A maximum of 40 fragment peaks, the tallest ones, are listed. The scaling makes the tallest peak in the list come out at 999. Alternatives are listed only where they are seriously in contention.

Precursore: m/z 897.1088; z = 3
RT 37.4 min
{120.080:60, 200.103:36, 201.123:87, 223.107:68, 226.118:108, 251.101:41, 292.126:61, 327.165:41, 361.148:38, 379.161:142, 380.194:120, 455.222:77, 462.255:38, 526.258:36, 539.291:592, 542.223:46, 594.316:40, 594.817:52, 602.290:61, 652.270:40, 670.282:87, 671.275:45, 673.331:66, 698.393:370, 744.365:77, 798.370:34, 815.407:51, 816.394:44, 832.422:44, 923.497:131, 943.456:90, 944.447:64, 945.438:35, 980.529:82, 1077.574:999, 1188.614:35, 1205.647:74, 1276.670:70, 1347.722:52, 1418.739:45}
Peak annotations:
- 698.39: y8
- 923.50: y10 +PQ
- 462.26: y10++
- 980.53: y11 +G
- 1077.57: y12 +P
- 539.29: y12++
- 1205.65: y13 +Q
- 1276.67: y14 +A
- 1347.72: y15 +A
- 1418.74: y16 +A
- 251.10: b2 +SY
- 379.16: b3 +Q
- 542.22: b4 +Y
- 670.28: b6 +GA
- 1188.61: y13-NH3
- 594.82: y13-NH3++
- 361.15: b3-H2O
- 652.27: b6-H2O
- 223.11: a2
- 200.10: int(AQ)
- 226.12: int(QP)
- 292.13: int(YQ)
- 327.17: int(PTQ)
- 380.19: int(QPGP)
- 455.22: int(PTQQ)
- 602.29: int(PTQQF)
- 673.33: int(PTQQFA)
- 120.08: immonium F
What it could be:
- SYQYGAPTQQFAAAQPGPQPAAAAAAR (90%)
Mods: none; Chemical formula: C119H177N35O37; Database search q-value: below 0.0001; From protein: MAM domain-containing protein (mlt-9, Q9U3K4); Protein positions: 24-50

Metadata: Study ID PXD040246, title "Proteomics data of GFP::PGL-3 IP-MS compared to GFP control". The sample was prepared from Caenorhabditis elegans. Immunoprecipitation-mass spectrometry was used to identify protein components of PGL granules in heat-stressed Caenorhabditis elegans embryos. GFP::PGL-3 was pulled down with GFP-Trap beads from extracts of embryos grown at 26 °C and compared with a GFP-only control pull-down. Sample details: material: embryos; treatment: heat stress (26 °C); extract: GFP-Trap immunoprecipitation. The protein sample was treated with trypsin for digestion. Spectra were acquired by HCD fragmentation; the instrument was Orbitrap Exploris 480.